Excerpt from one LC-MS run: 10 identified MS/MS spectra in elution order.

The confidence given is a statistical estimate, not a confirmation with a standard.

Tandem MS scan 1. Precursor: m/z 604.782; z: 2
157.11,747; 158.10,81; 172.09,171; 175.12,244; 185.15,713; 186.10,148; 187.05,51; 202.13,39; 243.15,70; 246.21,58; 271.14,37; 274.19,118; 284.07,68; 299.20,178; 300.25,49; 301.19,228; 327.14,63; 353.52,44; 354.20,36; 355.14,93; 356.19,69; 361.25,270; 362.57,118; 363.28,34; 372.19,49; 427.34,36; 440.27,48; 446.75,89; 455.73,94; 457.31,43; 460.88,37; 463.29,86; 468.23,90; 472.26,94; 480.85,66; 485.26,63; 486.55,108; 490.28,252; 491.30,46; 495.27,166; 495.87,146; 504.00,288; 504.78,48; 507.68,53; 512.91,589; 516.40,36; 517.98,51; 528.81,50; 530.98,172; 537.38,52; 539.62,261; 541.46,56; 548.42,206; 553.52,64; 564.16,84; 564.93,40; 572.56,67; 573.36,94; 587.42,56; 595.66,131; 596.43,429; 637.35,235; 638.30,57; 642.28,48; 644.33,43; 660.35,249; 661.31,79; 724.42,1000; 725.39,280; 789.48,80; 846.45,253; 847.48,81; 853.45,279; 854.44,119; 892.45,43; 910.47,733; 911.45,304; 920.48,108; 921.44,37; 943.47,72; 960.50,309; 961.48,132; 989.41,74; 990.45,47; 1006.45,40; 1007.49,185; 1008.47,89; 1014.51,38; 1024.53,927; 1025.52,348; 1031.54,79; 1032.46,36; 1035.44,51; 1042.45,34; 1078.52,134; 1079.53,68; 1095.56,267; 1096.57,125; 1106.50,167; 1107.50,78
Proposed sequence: LANGESM[+15.9949]ESVR (0.99)
PTMs: oxidation on M7 | Calculated mass: 1207.5503 Da | Backbone bonds with an ion: 10 of 10 | Neutral mass: 1207.549 Da | Residues the ladder does not order: none
Fragment assignments: 724.42 (y6), 1024.53 (y9), 157.11 (a2 or y1-H2O), 910.47 (y8), 185.15 (b2), 512.91 (y9^2+), 1025.52 (y9 isotope), 911.45 (y8 isotope), 725.39 (y6 isotope), 853.45 (y7), 361.25 (y3), 1095.56 (y10), 490.28 (y4), 175.12 (y1), 637.35 (y5), 548.42 (y10^2+), 1007.49 (y9-NH3), 299.20 (b3), 1078.52 (y10-NH3), 1096.57 (y10 isotope), 854.44 (y7 isotope), 274.19 (y2), 472.26 (y4-H2O), 455.73 (y8^2+), 468.23 (b5-NH3), 1008.47 (y9-NH3 isotope), 1079.53 (y10-NH3 isotope), 485.26 (b5), 638.30 (y5 isotope), 491.30 (y4 isotope), 457.31 (a5), 892.45 (y8-H2O), 271.14 (a3), 427.34 (y7^2+)

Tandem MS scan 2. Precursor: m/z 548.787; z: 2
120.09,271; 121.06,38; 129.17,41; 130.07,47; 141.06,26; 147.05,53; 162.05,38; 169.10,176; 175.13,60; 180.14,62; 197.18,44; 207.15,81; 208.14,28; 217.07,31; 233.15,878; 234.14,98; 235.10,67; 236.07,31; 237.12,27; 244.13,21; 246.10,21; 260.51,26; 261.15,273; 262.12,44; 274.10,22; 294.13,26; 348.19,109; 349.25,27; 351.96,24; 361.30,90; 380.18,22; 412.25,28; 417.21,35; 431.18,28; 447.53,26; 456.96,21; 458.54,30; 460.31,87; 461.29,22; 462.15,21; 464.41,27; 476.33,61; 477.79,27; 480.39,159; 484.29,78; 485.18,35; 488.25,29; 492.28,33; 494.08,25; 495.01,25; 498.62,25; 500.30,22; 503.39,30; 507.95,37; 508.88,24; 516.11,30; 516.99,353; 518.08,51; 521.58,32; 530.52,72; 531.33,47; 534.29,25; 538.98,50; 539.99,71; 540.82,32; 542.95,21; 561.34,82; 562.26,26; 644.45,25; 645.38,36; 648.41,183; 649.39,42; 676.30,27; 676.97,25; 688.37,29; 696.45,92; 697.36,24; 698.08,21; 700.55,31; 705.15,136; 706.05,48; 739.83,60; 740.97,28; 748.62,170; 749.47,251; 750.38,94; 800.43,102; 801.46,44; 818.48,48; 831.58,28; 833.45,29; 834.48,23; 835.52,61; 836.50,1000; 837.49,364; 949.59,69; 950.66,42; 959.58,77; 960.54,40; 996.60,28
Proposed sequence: M[+15.9949]ISTSTVSVR (0.99)
PTMs: oxidation on M1 | Calculated mass: 1095.5594 Da | Backbone bonds with an ion: 8 of 9 | Neutral mass: 1095.559 Da | Residues the ladder does not order: S8-V9
Fragment assignments: 836.50 (y8), 233.15 (a2), 837.49 (y8 isotope), 261.15 (b2), 120.09 (a1), 749.47 (y7), 648.41 (y6), 348.19 (b3), 750.38 (y7 isotope), 361.30 (y3), 460.31 (y4), 561.34 (y5), 949.59 (y9), 175.13 (y1), 818.48 (y8-H2O), 649.39 (y6 isotope), 950.66 (y9 isotope), 431.18 (b4-H2O), 562.26 (y5 isotope), 461.29 (y4 isotope)

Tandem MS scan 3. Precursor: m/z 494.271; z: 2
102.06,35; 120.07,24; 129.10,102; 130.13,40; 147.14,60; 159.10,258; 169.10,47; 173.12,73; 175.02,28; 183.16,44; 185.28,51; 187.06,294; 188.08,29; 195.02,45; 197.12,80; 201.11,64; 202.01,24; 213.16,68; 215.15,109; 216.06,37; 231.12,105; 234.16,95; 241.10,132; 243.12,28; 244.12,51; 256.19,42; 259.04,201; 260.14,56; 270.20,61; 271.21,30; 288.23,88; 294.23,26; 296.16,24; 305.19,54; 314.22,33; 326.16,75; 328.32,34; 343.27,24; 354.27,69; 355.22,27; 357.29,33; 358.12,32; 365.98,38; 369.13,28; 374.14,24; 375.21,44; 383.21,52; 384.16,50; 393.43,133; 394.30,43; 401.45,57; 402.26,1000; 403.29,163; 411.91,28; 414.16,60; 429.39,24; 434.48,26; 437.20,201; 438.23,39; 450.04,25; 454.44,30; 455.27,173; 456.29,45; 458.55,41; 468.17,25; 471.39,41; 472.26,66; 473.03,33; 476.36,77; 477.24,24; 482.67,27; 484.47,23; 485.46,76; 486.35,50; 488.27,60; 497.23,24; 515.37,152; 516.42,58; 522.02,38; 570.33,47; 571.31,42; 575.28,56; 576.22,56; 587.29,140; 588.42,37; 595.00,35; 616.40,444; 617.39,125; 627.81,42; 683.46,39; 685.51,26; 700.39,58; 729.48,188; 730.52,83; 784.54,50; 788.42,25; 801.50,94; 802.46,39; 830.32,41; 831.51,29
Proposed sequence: EEITIPASK (0.99)
PTMs: none | Calculated mass: 986.5284 Da | Backbone bonds with an ion: 7 of 8 | Neutral mass: 986.527 Da | Residues the ladder does not order: none
Fragment assignments: 402.26 (y4), 616.40 (y6), 259.04 (b2), 729.48 (y7), 455.27 (b4-H2O), 403.29 (y4 isotope), 515.37 (y5), 241.10 (b2-H2O), 617.39 (y6 isotope), 231.12 (a2), 129.10 (y1-H2O), 234.16 (y2), 288.23 (y3-NH3), 730.52 (y7 isotope), 354.27 (b3-H2O), 147.14 (y1), 516.42 (y5 isotope), 305.19 (y3), 456.29 (b4-H2O isotope), 683.46 (b6), 102.06 (a1)

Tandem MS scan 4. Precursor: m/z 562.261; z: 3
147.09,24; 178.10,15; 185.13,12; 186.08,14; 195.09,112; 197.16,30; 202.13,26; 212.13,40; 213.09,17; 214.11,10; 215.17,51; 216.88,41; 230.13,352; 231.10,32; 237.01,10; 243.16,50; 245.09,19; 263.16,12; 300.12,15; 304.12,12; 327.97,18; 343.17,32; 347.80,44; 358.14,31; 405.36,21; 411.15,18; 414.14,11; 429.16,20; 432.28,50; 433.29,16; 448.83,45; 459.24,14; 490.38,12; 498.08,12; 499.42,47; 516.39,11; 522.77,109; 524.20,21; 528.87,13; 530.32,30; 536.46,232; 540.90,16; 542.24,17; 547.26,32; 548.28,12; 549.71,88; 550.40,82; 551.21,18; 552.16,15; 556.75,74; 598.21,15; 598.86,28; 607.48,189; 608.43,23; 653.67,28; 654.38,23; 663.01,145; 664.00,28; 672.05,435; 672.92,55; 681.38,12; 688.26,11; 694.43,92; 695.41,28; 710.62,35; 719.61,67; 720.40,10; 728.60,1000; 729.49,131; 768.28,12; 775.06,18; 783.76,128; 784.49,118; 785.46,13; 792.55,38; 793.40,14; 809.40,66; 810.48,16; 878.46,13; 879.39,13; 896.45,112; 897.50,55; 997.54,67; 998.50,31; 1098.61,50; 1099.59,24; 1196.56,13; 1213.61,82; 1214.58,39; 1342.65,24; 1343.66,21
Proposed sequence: TQIEDTTSDFDREK (0.99)
PTMs: none | Calculated mass: 1683.7588 Da | Backbone bonds with an ion: 12 of 13 | Neutral mass: 1683.761 Da | Residues the ladder does not order: R12-E13
Fragment assignments: 728.60 (y12^2+), 672.05 (y11^2+), 230.13 (b2), 607.48 (y10^2+), 663.01 (y11-H2O^2+), 783.76 (y13-H2O^2+ or y13-NH3^2+), 896.45 (y7), 522.77 (y13-H2O^3+), 694.43 (y5), 549.71 (y9^2+), 1213.61 (y10), 997.54 (y8), 809.40 (y6), 897.50 (y7 isotope), 432.28 (y3), 1098.61 (y9), 499.42 (y8^2+), 448.83 (y7^2+), 347.80 (y5^2+), 216.88 (y3^2+), 212.13 (b2-H2O), 1214.58 (y10 isotope), 792.55 (y13^2+), 343.17 (b3), 547.26 (y4), 998.50 (y8 isotope), 530.32 (y4-NH3), 695.41 (y5 isotope), 202.13 (a2), 1099.59 (y9 isotope), 1342.65 (y11), 147.09 (y1), 1343.66 (y11 isotope), 810.48 (y6 isotope), 433.29 (y3 isotope), 548.28 (y4 isotope)

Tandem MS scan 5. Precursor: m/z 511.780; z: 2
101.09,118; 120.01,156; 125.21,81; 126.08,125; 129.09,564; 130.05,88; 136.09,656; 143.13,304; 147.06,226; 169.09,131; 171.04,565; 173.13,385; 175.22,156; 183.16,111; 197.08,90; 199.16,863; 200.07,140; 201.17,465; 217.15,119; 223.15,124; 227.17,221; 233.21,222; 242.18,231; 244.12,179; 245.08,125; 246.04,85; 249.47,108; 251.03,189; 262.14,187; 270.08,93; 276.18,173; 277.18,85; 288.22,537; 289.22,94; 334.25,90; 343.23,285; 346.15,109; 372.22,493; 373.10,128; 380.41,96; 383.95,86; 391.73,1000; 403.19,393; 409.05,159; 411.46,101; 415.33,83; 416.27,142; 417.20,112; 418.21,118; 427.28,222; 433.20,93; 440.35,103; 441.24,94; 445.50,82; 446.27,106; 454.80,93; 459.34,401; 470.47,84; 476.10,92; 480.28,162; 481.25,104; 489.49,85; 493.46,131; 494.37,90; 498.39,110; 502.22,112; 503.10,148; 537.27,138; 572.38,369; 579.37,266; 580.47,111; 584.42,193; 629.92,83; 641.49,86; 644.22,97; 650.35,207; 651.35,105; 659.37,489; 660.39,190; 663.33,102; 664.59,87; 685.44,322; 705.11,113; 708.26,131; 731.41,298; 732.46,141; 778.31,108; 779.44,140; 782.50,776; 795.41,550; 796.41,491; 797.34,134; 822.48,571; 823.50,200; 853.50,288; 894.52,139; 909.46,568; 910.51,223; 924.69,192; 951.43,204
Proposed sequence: LSYSISPAGK (0.99)
PTMs: none | Calculated mass: 1021.5444 Da | Backbone bonds with an ion: 7 of 9 | Neutral mass: 1021.545 Da | Residues the ladder does not order: P7-G9
Fragment assignments: 136.09 (imm. Y), 822.48 (y8), 909.46 (y9), 129.09 (y1-H2O), 372.22 (y4), 659.37 (y7), 201.17 (b2), 459.34 (y5), 173.13 (a2), 572.38 (y6), 147.06 (y1), 910.51 (y9 isotope), 823.50 (y8 isotope), 660.39 (y7 isotope), 503.10 (prec-H2O^2+), 373.10 (y4 isotope), 183.16 (b2-H2O), 346.15 (b3-H2O), 433.20 (b4-H2O)

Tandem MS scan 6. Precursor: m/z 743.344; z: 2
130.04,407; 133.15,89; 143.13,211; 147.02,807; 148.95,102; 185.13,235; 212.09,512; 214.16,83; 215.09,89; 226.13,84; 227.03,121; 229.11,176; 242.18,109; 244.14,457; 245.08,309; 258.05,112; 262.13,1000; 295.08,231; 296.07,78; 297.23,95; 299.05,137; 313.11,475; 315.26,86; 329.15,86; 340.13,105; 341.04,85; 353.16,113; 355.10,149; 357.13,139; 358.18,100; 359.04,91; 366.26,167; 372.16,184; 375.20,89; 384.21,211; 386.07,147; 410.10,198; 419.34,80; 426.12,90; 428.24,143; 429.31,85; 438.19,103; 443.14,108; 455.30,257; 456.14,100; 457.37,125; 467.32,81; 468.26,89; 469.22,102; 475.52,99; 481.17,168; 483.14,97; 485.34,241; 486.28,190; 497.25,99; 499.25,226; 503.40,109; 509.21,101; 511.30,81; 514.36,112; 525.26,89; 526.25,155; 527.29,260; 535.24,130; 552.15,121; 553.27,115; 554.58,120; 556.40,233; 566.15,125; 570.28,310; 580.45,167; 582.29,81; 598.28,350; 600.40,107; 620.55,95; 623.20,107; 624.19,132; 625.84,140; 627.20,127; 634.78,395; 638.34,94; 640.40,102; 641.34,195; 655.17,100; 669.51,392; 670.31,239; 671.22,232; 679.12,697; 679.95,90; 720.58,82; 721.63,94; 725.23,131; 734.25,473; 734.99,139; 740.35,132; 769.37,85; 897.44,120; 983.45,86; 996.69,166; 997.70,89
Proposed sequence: VDPNTAAANEQLDQ (0.99)
PTMs: none | Calculated mass: 1484.6743 Da | Backbone bonds with an ion: 9 of 13 | Neutral mass: 1484.673 Da | Residues the ladder does not order: V1-D2, P3-N4, N9-E10
Fragment assignments: 262.13 (y2), 147.02 (y1), 734.25 (prec-H2O^2+), 130.04 (y1-NH3), 598.28 (b6), 570.28 (a6), 527.29 (b5), 499.25 (a5), 740.35 (b8), 503.40 (y4), 509.21 (b5-H2O), 426.12 (b4), 215.09 (b2), 375.20 (y3), 983.45 (b10)

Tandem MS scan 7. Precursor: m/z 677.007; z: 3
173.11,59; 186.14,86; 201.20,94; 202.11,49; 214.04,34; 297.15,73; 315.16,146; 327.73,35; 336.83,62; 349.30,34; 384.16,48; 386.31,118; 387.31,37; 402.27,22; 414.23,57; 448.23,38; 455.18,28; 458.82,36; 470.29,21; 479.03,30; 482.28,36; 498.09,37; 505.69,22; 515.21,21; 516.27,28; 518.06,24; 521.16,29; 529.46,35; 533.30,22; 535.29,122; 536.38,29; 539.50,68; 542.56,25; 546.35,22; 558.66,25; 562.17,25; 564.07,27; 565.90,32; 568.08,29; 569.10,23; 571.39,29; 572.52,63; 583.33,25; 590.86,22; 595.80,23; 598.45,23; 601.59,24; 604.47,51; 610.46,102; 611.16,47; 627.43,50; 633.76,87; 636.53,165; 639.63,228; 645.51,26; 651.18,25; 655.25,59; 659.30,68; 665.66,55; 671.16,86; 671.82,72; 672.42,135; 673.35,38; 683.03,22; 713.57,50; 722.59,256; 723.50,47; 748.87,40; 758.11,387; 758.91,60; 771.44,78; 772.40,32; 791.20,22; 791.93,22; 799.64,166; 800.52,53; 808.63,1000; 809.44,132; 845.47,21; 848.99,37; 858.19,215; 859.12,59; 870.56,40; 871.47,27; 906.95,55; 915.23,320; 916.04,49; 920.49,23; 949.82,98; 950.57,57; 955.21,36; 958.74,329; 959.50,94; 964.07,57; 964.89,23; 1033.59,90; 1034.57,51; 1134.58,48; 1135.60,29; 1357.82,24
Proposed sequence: ISNVTAGDHTYVVHSVSSR (0.99)
PTMs: none | Calculated mass: 2028.0025 Da | Backbone bonds with an ion: 14 of 18 | Neutral mass: 2027.999 Da | Residues the ladder does not order: G7-D8, S15-V16, S17-R19
Fragment assignments: 808.63 (y15^2+), 758.11 (y14^2+), 958.74 (y18^2+), 915.23 (y17^2+), 722.59 (y13^2+), 639.63 (y18^3+), 858.19 (y16^2+), 799.64 (y15-H2O^2+), 636.53 (y11^2+), 315.16 (b3), 672.42 (y6), 535.29 (y5), 386.31 (a4 or y7^2+), 610.46 (y17^3+), 949.82 (y18-H2O^2+ or y18-NH3^2+), 201.20 (b2), 1033.59 (y9), 671.16 (prec-H2O^3+), 771.44 (y7), 297.15 (b3-H2O), 173.11 (a2), 414.23 (b4), 1034.57 (y9 isotope), 1134.58 (y10), 870.56 (y8), 673.35 (y6 isotope), 349.30 (y3), 772.40 (y7 isotope), 1135.60 (y10 isotope), 536.38 (y5 isotope), 871.47 (y8 isotope), 1357.82 (b13), 515.21 (b5)

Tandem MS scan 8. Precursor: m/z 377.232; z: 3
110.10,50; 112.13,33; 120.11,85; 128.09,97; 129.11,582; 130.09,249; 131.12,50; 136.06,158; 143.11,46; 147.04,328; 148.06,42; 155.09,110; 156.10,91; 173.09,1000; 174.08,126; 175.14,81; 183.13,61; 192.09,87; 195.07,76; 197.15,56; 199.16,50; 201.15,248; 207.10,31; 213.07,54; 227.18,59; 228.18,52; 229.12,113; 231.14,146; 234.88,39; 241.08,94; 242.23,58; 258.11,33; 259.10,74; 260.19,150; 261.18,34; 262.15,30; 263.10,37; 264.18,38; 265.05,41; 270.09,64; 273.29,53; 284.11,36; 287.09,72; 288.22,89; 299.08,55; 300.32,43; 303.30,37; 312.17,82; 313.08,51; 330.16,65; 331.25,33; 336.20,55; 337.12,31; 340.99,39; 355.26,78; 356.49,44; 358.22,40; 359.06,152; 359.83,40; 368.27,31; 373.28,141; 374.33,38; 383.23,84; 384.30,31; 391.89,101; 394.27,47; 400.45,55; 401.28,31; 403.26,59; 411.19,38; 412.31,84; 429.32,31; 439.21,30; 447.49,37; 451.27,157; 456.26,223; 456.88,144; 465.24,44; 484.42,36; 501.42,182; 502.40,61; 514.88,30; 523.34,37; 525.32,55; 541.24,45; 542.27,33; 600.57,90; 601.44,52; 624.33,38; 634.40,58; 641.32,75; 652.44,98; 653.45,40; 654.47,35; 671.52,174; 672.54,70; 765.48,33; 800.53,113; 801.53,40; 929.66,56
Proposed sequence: TVEEAVKLLK (0.99)
PTMs: none | Calculated mass: 1128.6754 Da | Backbone bonds with an ion: 9 of 9 | Neutral mass: 1128.674 Da | Residues the ladder does not order: none
Fragment assignments: 173.09 (a2), 129.11 (y1-H2O), 147.04 (y1), 201.15 (b2), 456.26 (y8-H2O^2+), 501.42 (y4), 671.52 (y6), 260.19 (y2), 373.28 (y3), 800.53 (y7), 391.89 (y7-H2O^2+), 600.57 (y5), 312.17 (b3-H2O), 355.26 (y3-H2O), 672.54 (y6 isotope), 330.16 (b3), 183.13 (b2-H2O), 502.40 (y4 isotope), 929.66 (y8), 801.53 (y7 isotope), 374.33 (y3 isotope), 514.88 (y9^2+)

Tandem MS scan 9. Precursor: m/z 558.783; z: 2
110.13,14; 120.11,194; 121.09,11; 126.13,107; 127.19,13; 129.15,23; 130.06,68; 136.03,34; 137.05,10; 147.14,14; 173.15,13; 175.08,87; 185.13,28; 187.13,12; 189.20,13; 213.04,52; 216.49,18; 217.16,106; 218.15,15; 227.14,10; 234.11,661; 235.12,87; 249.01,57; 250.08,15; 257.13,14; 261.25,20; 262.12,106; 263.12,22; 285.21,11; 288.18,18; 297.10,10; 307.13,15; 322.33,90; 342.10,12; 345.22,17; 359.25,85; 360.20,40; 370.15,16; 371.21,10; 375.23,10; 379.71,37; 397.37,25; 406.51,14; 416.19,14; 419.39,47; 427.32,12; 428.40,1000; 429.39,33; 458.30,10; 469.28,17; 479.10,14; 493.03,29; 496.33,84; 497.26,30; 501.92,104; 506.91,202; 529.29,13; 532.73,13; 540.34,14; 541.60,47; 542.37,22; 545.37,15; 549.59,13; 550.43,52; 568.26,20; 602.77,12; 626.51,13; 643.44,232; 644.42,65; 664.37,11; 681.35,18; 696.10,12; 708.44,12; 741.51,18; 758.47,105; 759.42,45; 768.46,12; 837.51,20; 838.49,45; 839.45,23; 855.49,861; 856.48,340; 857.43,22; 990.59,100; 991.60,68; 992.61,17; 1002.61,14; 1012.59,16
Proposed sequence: NFPDFHAIR (0.99)
PTMs: none | Calculated mass: 1115.5512 Da | Backbone bonds with an ion: 6 of 8 | Neutral mass: 1115.551 Da | Residues the ladder does not order: H6-I8
Fragment assignments: 428.40 (y7^2+), 855.49 (y7), 234.11 (a2), 856.48 (y7 isotope), 643.44 (y5), 120.11 (imm. F), 262.12 (b2), 758.47 (y6), 501.92 (y8^2+), 322.33 (y5^2+), 175.08 (y1), 359.25 (b3 or y3), 496.33 (y4), 644.42 (y5 isotope), 838.49 (y7-NH3), 759.42 (y6 isotope), 497.26 (y4 isotope), 839.45 (y7-NH3 isotope), 837.51 (y7-H2O)

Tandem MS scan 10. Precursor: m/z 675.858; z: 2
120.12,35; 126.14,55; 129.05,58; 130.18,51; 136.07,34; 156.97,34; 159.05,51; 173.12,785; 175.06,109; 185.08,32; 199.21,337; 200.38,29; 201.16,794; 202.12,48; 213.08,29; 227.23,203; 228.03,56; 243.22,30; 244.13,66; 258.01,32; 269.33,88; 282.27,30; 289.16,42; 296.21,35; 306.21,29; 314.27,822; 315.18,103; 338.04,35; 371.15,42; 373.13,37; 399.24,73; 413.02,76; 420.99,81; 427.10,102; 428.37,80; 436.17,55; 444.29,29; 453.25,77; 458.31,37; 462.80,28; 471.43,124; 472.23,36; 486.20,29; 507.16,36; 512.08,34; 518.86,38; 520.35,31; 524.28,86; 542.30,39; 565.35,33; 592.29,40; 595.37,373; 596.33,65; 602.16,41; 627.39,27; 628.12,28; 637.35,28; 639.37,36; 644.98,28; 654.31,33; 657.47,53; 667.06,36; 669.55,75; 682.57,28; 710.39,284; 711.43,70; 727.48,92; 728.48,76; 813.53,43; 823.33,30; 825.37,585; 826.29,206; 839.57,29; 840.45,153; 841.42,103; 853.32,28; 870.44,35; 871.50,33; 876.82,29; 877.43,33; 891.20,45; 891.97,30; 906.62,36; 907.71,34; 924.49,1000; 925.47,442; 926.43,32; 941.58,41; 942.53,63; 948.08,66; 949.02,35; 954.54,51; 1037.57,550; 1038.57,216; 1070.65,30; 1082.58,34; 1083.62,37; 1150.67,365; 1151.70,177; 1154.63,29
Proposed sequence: SILIVDDAAFMR (0.99)
PTMs: none | Calculated mass: 1349.7013 Da | Backbone bonds with an ion: 10 of 11 | Neutral mass: 1349.701 Da | Residues the ladder does not order: S1-I2
Fragment assignments: 924.49 (y8), 314.27 (b3), 201.16 (b2), 173.12 (a2), 825.37 (y7), 1037.57 (y9), 925.47 (y8 isotope), 595.37 (y5), 1150.67 (y10), 710.39 (y6), 1038.57 (y9 isotope), 826.29 (y7 isotope), 1151.70 (y10 isotope), 175.06 (y1), 524.28 (y4), 453.25 (y3), 711.43 (y6 isotope), 596.33 (y5 isotope), 289.16 (y2-NH3), 120.12 (imm. F), 296.21 (b3-H2O), 306.21 (y2)

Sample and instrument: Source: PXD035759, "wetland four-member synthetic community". A four-species synthetic wetland community (cellulolytic fermenter, sulfate reducer, hydrogenotrophic and acetoclastic methanogens) was grown on cellulose for 7 days, with or without daily sulfate addition, to study cross-feeding and the response to sulfate intrusion. Cell pellets lysed in SDS/DTT buffer at 60 °C, TCA/acetone precipitation, filter-aided sample preparation with Trypsin/LysC digestion; 2D-LC-MS/MS, label-free, on an Orbitrap instrument. Sample details: organism: Ruminiclostridium cellulolyticum + Desulfovibrio vulgaris + Methanospirillum hungatei + Methanosaeta concilii; strain: H10 + Hildenborough + JF-1 + GP6; material: cells (quad-culture cell pellet); medium: modified VM medium with 10 g/L cellulose. Proteins were cut into peptides with trypsin. Acquisition details: instrument LTQ Orbitrap Elite, fragmentation HCD. Expect fragment mass errors of up to 0.5 m/z.